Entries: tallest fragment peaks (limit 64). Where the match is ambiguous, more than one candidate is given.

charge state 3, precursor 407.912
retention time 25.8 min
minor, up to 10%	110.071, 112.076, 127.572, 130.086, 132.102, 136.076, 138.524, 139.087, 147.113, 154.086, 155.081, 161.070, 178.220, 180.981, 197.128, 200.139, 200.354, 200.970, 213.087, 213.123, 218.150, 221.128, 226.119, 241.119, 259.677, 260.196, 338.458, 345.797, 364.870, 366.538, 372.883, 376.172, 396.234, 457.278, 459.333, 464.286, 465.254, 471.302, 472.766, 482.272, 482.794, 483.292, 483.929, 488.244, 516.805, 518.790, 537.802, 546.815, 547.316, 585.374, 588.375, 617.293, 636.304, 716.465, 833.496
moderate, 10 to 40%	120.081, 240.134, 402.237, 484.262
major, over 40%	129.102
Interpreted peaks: y1 +L 132.10, y2 +K 260.20, y4 +KA 459.33, y5 +E 588.38, y6 +K 716.47, y8^2 +TF 482.79, y9^2 +E 547.32, b2-18 240.13, b2-17 241.12, b8-18^2 472.77, precursor-17^3 402.24, internal KEKA 457.28, Imm-F 120.08, y8^2 isotope 483.29
Peptide candidates:
* KETFKEKAKL	99%
Molecular formula: C56H96N14O16
Calculated monoisotopic mass: 1220.7129 Da
Observed mass: 1220.714 Da
Residues whose order the peaks leave open: T3-F4, K7-A8

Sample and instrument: Species: Homo sapiens. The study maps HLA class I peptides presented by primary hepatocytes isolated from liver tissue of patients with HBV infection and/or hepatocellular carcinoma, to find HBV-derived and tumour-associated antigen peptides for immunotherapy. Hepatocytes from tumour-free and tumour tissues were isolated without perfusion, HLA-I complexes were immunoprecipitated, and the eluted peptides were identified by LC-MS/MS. Enzyme: none (no digestion step). Tandem mass spectra were obtained on Orbitrap Fusion Lumos by means of HCD fragmentation.